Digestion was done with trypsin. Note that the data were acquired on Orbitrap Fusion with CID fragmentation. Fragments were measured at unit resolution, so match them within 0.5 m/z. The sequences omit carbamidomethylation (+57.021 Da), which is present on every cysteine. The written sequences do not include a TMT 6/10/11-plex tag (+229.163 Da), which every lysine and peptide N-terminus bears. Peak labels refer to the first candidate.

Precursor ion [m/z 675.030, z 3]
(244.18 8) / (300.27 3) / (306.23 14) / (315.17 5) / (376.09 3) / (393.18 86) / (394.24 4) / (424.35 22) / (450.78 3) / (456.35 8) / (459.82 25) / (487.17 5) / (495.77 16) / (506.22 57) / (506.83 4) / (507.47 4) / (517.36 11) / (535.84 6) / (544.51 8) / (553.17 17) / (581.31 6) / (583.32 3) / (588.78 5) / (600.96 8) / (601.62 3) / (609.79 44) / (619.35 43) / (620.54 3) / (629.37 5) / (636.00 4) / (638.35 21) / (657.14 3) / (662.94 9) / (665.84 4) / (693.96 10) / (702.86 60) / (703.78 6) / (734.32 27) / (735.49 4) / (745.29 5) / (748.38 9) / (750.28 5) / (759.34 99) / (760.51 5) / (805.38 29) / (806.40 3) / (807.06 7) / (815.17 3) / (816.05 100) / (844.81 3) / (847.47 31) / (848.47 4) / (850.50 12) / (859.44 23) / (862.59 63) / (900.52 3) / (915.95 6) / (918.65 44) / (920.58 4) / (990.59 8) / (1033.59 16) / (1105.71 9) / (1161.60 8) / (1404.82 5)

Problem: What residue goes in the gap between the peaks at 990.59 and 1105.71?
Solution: The spacing of 115.12 matches aspartate (D), whose residue mass is 115.03.

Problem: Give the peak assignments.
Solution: 306.23: y2, 315.17: a1, 376.09: y3-NH3, 393.18: y3, 394.24: y3 M+1, 424.35: b5 2+, 456.35: b2, 459.82: b6 2+, 495.77: y9 2+, 506.22: y4, 517.36: b7 2+, 553.17: y10 2+, 581.31: b8 2+, 588.78: y11 2+, 600.96: b9-H2O 2+, 609.79: b9 2+, 619.35: y5 or b3, 629.37: b10-H2O 2+, 638.35: b10 2+, 693.96: b11-H2O 2+ or y13-H2O 2+, 702.86: y13 2+ or b11 2+, 734.32: b4, 735.49: b4 M+1, 748.38: y6, 759.34: b12 2+, 805.38: y7, 806.40: y7 M+1, 807.06: b13-H2O 2+, 816.05: b13 2+, 847.47: b5, 848.47: b5 M+1, 850.50: b14-H2O 2+, 859.44: b14 2+, 862.59: y8, 900.52: b6-H2O, 915.95: b15-H2O 2+, 918.65: b6, 990.59: y9, 1033.59: b7, 1105.71: y10, 1161.60: b8

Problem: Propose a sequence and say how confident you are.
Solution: {"LIYDLADQGGEILSMR": 0.99}

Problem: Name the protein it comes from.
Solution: Histidine ammonia-lyase (PAPYR_117, A0ABQ8UWS1), residues 649 to 664.

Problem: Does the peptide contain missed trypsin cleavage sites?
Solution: Missed cleavages: none.

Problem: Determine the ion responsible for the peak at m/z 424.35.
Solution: m/z 424.35: b5 2+, the first 5 residues (LIYDL), charge 2+.

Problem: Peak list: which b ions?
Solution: b2, b4, b5, b6, b7, b8, b9, b10, b12, b13 and b14.